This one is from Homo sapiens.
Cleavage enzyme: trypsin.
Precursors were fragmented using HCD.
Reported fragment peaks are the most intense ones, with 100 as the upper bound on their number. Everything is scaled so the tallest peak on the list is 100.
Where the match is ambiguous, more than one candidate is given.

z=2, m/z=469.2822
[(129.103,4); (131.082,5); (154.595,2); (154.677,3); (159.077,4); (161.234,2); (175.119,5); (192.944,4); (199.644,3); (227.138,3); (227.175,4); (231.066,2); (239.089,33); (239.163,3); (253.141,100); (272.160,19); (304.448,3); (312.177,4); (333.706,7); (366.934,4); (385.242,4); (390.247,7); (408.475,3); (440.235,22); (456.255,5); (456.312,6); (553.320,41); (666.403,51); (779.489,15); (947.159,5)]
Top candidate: SAILIQHR
Assignment confidence: 99%
Not ruled out: none
Modifications: none; Formula: C41H72N14O11; Monoisotopic mass: 936.5505 Da; Precursor mass error: -0.7 ppm; Bond coverage: 6 of 7; Protein: Zinc finger protein 396 (ZNF396, Q96N95); Observed mass: 936.550 Da; Residues whose order the peaks leave open: S1-A2
Matched peaks: 131.082 is a2 | 159.077 is b2 | 175.119 is y1 | 227.175 is internal IL | 272.160 is b3 | 312.177 is y2 | 333.706 is y5^2 | 385.242 is b4 | 390.247 is y6^2 | 440.235 is y3 | 553.320 is y4 | 666.403 is y5 | 779.489 is y6